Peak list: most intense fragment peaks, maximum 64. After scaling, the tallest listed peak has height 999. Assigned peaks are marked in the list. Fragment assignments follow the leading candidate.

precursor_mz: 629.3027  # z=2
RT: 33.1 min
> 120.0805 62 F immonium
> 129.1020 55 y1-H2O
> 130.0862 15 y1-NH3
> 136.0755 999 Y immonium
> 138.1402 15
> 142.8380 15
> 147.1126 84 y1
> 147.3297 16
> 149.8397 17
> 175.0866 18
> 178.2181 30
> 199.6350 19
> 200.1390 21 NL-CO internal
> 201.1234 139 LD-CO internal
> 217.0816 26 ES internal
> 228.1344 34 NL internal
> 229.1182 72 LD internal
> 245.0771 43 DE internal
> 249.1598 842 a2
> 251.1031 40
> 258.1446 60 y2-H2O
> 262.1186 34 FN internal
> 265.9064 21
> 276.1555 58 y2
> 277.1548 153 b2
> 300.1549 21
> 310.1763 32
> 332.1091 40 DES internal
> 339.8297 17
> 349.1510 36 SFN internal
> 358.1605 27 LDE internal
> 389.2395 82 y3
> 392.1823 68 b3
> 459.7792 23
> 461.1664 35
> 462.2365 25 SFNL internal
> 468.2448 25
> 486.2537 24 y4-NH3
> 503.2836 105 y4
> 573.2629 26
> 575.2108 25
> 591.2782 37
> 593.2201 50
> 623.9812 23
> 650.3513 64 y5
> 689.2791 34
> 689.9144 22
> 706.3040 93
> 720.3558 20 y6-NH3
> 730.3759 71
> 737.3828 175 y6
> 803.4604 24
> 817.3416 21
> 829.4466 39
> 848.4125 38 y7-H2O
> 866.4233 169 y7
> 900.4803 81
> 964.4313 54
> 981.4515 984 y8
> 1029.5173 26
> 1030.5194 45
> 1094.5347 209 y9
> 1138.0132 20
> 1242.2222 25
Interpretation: YLDESFNLEK
Estimated confidence: 99%
Competing matches: none
PTMs: none; Calculated mass: 1256.5925 Da; Share of listed intensity explained: 82%; Species: Flavobacterium johnsoniae

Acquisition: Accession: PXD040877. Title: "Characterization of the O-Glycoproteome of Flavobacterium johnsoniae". The biological material was derived from Flavobacterium johnsoniae UW101. Conditions of this sample: strain: UW101; extract: SDS-PAGE gel bands, trypsin digest. The sample was digested using trypsin. Acquisition was done on Orbitrap Fusion Lumos.